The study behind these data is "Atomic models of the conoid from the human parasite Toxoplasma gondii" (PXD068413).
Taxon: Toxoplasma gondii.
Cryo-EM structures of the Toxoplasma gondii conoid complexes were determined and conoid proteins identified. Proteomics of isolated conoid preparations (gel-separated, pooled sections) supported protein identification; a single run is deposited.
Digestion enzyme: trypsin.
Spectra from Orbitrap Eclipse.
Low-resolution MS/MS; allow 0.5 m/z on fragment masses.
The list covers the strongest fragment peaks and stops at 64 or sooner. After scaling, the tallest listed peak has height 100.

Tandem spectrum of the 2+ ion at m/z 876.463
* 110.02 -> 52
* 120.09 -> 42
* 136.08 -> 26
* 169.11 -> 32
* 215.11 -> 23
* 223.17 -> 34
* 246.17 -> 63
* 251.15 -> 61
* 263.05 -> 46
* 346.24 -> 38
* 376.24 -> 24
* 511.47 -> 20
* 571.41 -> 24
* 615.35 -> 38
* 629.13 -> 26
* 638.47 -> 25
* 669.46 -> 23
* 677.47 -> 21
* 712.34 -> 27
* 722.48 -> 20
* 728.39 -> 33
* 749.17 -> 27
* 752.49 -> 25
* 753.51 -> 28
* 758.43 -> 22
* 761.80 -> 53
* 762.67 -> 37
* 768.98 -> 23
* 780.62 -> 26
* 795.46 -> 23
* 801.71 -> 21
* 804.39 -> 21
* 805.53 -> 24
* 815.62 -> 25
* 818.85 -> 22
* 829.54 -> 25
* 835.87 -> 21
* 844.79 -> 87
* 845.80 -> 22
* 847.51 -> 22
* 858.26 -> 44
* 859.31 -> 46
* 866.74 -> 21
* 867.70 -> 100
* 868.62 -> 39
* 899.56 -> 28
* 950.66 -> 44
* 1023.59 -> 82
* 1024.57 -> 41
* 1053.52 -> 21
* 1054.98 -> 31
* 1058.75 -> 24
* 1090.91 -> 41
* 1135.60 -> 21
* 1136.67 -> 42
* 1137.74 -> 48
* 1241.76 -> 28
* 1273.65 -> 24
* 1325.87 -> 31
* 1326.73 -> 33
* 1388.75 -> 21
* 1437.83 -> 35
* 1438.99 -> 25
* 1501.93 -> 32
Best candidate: HLLM[Oxidation]QYGLIEYVTR
Probability: 90%
Mods: oxidation on M4; Chemical formula: C80H126N20O22S; Backbone bonds with an ion: 6 of 13; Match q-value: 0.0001; Protein: Uncharacterized protein (TGME49_313380, A0A125YKB4); Protein positions: 54-67; Species: Toxoplasma gondii; Precursor neutral mass: 1750.911 Da; Residues whose order the peaks leave open: H1-L2, Q5-Y6, I9-R14
Annotated peaks:
780.62: y6
950.66: y8
1241.76: y10
1388.75: y11
1501.93: y12
251.15: b2
511.47: b4
859.31: b7
346.24: b3-18
223.17: a2
867.70: parent-18^2
136.08: Y immonium